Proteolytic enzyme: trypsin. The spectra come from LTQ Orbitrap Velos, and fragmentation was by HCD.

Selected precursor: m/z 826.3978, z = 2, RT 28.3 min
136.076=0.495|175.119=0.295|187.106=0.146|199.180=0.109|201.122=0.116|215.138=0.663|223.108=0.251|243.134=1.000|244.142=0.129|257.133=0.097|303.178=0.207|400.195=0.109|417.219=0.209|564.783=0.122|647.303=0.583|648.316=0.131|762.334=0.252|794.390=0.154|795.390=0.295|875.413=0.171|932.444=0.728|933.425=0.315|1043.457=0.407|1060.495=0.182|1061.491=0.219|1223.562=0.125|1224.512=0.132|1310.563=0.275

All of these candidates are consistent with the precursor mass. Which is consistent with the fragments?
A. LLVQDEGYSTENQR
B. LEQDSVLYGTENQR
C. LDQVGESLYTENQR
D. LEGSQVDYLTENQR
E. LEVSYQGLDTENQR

Answer: E (LEVSYQGLDTENQR).

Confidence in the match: firm, 99%
Fragment assignments:
136.076 → Imm-Y
175.119 → y1
187.106 → int. VS
215.138 → a2
243.134 → b2
303.178 → y2
400.195 → y3-NH3
417.219 → y3
647.303 → y5
762.334 → y6
875.413 → y7
932.444 → y8
1043.457 → y9-NH3
1060.495 → y9
1061.491 → y9 13C
1223.562 → y10